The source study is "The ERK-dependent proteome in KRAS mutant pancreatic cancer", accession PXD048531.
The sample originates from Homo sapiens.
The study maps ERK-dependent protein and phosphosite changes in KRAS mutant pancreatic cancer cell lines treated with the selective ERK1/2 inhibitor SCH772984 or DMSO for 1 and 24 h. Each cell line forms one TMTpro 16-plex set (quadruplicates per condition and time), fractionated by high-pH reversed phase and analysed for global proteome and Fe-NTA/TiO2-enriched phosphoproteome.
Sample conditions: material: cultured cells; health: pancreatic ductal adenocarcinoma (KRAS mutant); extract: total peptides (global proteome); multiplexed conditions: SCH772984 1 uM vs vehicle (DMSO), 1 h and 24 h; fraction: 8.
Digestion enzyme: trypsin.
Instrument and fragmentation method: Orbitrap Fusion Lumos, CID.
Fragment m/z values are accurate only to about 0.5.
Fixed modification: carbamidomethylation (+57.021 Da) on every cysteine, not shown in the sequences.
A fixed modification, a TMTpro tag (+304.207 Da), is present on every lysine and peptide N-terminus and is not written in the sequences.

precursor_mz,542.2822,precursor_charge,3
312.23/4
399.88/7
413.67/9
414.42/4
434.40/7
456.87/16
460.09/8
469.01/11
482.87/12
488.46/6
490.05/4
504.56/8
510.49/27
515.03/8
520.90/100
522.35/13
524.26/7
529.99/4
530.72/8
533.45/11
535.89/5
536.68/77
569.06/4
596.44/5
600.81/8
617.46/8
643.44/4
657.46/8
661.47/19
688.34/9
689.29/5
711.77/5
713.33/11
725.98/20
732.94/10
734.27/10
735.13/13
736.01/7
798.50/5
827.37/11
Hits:
#1 EVQHNCQLHR, secure, 99%
PTMs: only the fixed ones
Elemental formula: C61[13C]7H110N22[15N]2O20S
Mass error: +1.4 ppm
Matched intensity: 29%
Taxon: Homo sapiens
Measured neutral mass: 1623.825 Da
Order not shown by the fragments: C6-Q7
Matched peaks: b9(2+) (725.98), b3 (661.47), b5(2+) (456.87), y7(2+) (482.87), y5 (713.33), y6 (827.37), b2 (533.45), b8(2+) (657.46), b7(2+) (600.81), b1 (434.40), b4(2+) (399.88), b4 (798.50), y9(2+) (596.44), y6(2+) (414.42), b3-H2O (643.44), y2 (312.23)